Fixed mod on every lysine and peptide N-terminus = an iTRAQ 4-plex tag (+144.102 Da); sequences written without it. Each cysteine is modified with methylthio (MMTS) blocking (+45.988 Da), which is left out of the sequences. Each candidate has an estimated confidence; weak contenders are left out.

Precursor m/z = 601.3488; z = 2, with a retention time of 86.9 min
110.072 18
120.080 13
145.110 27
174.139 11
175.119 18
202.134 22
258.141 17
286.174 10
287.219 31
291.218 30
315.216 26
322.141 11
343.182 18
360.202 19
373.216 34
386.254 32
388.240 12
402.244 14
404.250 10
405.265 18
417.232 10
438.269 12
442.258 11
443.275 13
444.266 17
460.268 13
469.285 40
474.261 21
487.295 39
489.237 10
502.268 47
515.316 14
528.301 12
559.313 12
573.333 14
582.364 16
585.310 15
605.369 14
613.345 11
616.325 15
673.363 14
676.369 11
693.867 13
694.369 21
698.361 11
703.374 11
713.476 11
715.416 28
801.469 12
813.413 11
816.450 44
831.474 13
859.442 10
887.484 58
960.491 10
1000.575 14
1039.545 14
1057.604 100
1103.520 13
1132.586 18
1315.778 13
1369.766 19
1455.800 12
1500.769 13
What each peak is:
mz,ion
175.119,y1 +R
360.202,y3 +QG
489.237,y4 +E
715.416,y6 +IL
816.450,y7 +T
887.484,y8 +A
1000.575,y9 +I
202.134,b1 +G
315.216,b2 +I
386.254,b3 +A
487.295,b4 +T
713.476,b6 +IL
585.310,y5-NH3
469.285,b4-H2O
582.364,b5-H2O
174.139,a1
287.219,a2
286.174,internal IAT
145.110,whole tag
Proposed peptide: GIATILEQGR (almost certain, 99%)
Modified residues: only the fixed ones | Formula: C49[13C]3H92N15[15N]O16 | Precursor error: -9.8 ppm | Bonds covered: 7 of 9 | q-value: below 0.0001 | Precursor neutral mass: 1200.683 Da | Order not fixed by the main ion series: Q8-G9

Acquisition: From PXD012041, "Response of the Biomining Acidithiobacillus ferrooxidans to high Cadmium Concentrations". Material from Acidithiobacillus ferrooxidans ATCC 53993 was analysed. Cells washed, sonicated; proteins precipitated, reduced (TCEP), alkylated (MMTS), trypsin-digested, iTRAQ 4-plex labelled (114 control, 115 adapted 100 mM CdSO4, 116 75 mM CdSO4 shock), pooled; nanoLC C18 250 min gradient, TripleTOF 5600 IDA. Sample conditions: strain: ATCC 53993; material: cells; itraq mix: control (114), adapted to 100 mM CdSO4 (115), 60 min shock in 75 mM CdSO4 (116). The enzyme used for digestion was trypsin. Instrument used: TripleTOF 5600.